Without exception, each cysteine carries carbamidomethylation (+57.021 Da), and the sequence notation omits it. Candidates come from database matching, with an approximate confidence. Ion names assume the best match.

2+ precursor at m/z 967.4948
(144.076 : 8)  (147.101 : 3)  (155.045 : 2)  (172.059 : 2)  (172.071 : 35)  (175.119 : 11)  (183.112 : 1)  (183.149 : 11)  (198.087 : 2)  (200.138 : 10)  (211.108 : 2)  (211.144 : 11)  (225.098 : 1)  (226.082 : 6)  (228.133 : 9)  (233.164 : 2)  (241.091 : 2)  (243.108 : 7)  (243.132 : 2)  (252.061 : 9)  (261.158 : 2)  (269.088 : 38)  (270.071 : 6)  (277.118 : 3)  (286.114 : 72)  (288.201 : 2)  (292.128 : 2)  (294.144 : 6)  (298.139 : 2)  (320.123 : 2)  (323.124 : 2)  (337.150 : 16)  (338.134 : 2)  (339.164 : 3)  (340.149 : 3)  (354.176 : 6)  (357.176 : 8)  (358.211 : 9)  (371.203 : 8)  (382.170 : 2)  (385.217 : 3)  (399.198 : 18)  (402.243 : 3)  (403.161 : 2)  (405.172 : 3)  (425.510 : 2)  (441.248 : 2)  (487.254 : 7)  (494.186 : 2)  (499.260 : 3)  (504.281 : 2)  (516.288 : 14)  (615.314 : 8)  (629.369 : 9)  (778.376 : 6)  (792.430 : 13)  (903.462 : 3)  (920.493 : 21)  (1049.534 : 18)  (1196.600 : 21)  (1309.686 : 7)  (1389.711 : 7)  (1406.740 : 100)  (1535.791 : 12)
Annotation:
144.076: a1
172.071: b1
175.119: y1
183.149: internal-PL-CO
200.138: internal-NL-CO
211.144: internal-PL
228.133: internal-NL
233.164: internal-LF-CO
243.132: internal-LE
261.158: internal-LF
269.088: b2-NH3
277.118: internal-FE
286.114: b2
288.201: y2
292.128: internal-QY
339.164: internal-NLE-H2O
357.176: internal-NLE
358.211: internal-PLF
371.203: a3
382.170: b3-NH3
385.217: y3-NH3
399.198: b3
402.243: y3
405.172: internal-FEQ
487.254: internal-EPLF
499.260: y4-NH3
516.288: y4
615.314: internal-PLFEQ
629.369: y5
778.376: internal-PLFEQY
792.430: y6
903.462: y7-NH3
920.493: y7
1049.534: y8
1196.600: y9
1309.686: y10
1389.711: y11-NH3
1406.740: y11
1535.791: y12
Match: [Carbamyl]-QNLEPLFEQYINNLR (good, 90%)
Modifications: carbamylation on the N-terminus; Monoisotopic mass: 1932.9694 Da; Intensity explained: 85%; Bonds covered: 14 of 14; Measured neutral mass: 1932.975 Da

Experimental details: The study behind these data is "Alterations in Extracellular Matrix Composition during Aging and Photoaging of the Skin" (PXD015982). The analysed material came from Homo sapiens. Conditions of this sample: material: skin, hip. The peptides result from digestion with trypsin. MS/MS acquired on LTQ Orbitrap Velos.